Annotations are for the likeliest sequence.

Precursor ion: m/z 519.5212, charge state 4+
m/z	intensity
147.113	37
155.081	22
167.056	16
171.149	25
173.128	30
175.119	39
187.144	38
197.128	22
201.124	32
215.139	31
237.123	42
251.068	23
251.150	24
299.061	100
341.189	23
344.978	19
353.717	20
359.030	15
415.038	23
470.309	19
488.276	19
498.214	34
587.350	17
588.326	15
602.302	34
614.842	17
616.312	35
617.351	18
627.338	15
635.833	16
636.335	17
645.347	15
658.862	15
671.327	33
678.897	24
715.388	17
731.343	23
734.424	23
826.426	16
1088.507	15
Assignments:
147.11  y1+ +K
341.19  y3+ +HG
602.30  y5+ +NF
731.34  y6+ +E
1088.51  y9+ +EDL
671.33  y12++ +PGV
734.42  b7+
616.31  b12++
826.43  y7-H2O+
617.35  b6-H2O+
237.12  a2+
498.21  int(PGVED)
Assignment: TYKGKGVPGVEDLENFHGK
Confidence: very likely
Calculated monoisotopic mass: 2074.0484 Da | Error: +3.5 ppm | Matched intensity: 33% | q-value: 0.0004 | Order taken from the database: T1-V7, P8-V10, E11-D12, N15-F16, H17-G18

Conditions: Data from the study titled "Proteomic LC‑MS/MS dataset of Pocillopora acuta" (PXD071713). In terms of species, the sample is from Pocillopora acuta. The study asks which coral proteins change at the onset of metamorphosis, from swimming planula to the metamorphosis-committed settler (stage 4). Pools of larvae from distinct brooding Pocillopora acuta parent colonies were sampled at both stages to consider maternal carry-over effects. The sample was digested using trypsin. Spectra from Q Exactive HF, fragmentation method HCD.